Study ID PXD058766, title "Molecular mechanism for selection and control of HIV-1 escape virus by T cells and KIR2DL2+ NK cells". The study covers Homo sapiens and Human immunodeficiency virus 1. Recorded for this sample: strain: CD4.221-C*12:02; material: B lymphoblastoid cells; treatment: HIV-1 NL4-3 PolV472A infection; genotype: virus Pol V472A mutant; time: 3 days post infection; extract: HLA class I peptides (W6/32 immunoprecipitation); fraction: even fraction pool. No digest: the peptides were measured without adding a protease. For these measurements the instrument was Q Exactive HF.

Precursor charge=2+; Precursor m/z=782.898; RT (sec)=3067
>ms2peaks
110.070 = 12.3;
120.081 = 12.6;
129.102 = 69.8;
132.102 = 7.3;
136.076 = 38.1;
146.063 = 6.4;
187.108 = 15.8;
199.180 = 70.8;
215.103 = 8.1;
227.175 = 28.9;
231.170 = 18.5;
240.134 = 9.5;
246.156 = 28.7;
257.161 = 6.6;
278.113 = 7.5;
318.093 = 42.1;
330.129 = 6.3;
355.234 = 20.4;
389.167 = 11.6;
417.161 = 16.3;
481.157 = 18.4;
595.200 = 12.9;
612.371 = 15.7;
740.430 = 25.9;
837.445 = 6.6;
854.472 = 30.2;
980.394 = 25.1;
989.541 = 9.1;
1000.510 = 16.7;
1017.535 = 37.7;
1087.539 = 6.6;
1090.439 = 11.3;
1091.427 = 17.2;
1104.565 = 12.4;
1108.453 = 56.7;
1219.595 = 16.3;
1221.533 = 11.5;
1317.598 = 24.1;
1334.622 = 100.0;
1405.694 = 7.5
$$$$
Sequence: LLQKEQNYSDDVL
Confidence: very high, 99%
Modified residues: none
Elemental formula: C68H109N17O25
Calculated mass: 1563.7781 Da
Cleavages seen: 10 of 12
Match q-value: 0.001
Protein match: Amyloid-beta precursor protein (APP, P05067)
Residues: 565-577
Precursor neutral mass: 1563.781 Da
Order not fixed by the main ion series: K4-E5
Assignments: 1334.622 is b(11), 199.180 is a(2), 318.093 is int(SDD), 136.076 is imm. Y, 1017.535 is b(8), 854.472 is b(7), 227.175 is b(2), 740.430 is b(6), 1317.598 is b(11)-NH3, 355.234 is b(3), 231.170 is y(2), 481.157 is int(YSDD), 1000.510 is b(8)-NH3, 417.161 is int(SDDV), 1219.595 is b(10), 187.108 is int(DV-CO), 612.371 is b(5), 1104.565 is b(9), 989.541 is a(8), 215.103 is int(DV), 278.113 is int(NY), 132.102 is y(1), 837.445 is b(7)-NH3, 1087.539 is b(9)-NH3, 257.161 is int(QK), 330.129 is int(DDV)